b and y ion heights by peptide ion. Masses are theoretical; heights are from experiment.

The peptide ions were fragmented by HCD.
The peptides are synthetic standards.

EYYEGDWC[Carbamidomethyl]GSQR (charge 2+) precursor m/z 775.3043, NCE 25
175.119 | 60 "y1+"
293.113 | 650 "b2+"
303.178 | 50 "y2+"
390.210 | 60 "y3+"
447.231 | 360 "y4+"
456.177 | 90 "b3+"
547.720 | 50 "y9++"
585.219 | 40 "b4+"
607.262 | 390 "y5+"
629.251 | 400 "y10++"
642.241 | 10 "b5+"
710.783 | 40 "y11++"
793.341 | 410 "y6+"
908.368 | 200 "y7+"
943.347 | 10 "b7+"
965.389 | 1000 "y8+"
1094.432 | 560 "y9+"
1103.377 | 20 "b8+"
1257.495 | 400 "y10+"

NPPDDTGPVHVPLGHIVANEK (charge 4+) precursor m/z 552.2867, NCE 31
147.113 | 100 "y1+"
212.103 | 180 "b2+"
276.155 | 40 "y2+"
309.156 | 20 "b3+"
337.198 | 30 "y6++"
390.198 | 60 "y3+"
405.727 | 100 "y7++"
434.238 | 80 "y8++"
438.582 | 140 "y12+++"
461.235 | 210 "y4+"
490.780 | 40 "y9++"
503.956 | 70 "y14+++"
515.733 | 20 "b10++"
522.963 | 100 "y15+++"
539.306 | 1000 "y10++"
556.646 | 180 "y16+++"
560.304 | 450 "y5+"
588.840 | 260 "y11++"
594.988 | 110 "y17+++"
633.330 | 230 "y18+++"
657.370 | 110 "y12++"
665.681 | 740 "y19+++"
670.336 | 10 "b13++"
673.388 | 250 "y6+"
698.032 | 20 "y20+++"
706.904 | 20 "y13++"
755.430 | 60 "y14++"
767.376 | 10 "b15++"
783.941 | 80 "y15++"
810.447 | 30 "y7+"
834.465 | 70 "y16++"
867.468 | 100 "y8+"
891.979 | 80 "y17++"
949.492 | 90 "y18++"
980.552 | 20 "y9+"
1077.605 | 370 "y10+"
1176.674 | 30 "y11+"

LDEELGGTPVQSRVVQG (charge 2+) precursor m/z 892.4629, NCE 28
204.098 | 100 "y2+"
229.118 | 160 "b2+"
303.166 | 40 "y3+"
358.161 | 170 "b3+"
485.277 | 40 "y9++"
487.203 | 350 "b4+"
558.336 | 30 "y5+"
600.288 | 60 "b5+"
645.368 | 120 "y6+"
714.330 | 30 "b7+"
773.426 | 160 "y7+"
815.378 | 90 "b8+"
872.495 | 30 "y8+"
969.548 | 1000 "y9+"
1070.595 | 80 "y10+"
1127.617 | 220 "y11+"
1184.638 | 610 "y12+"
1297.722 | 170 "y13+"
1481.759 | 40 "b14+"
1580.828 | 40 "b15+"

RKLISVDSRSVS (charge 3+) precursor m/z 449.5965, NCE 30
106.050 | 170 "y1+"
199.647 | 30 "b3++"
256.189 | 100 "b4++"
285.203 | 50 "b2+"
299.705 | 50 "b5++"
349.240 | 50 "b6++"
375.193 | 20 "y7++"
398.287 | 160 "b3+"
406.753 | 70 "b7++"
448.251 | 40 "y4+"
511.371 | 200 "b4+"
528.320 | 50 "b9++"
535.283 | 450 "y5+"
571.836 | 150 "b10++"
598.404 | 150 "b5+"
621.370 | 120 "b11++"
650.310 | 1000 "y6+"
697.472 | 20 "b6+"
749.379 | 230 "y7+"
812.499 | 30 "b7+"
836.411 | 310 "y8+"
949.495 | 20 "y9+"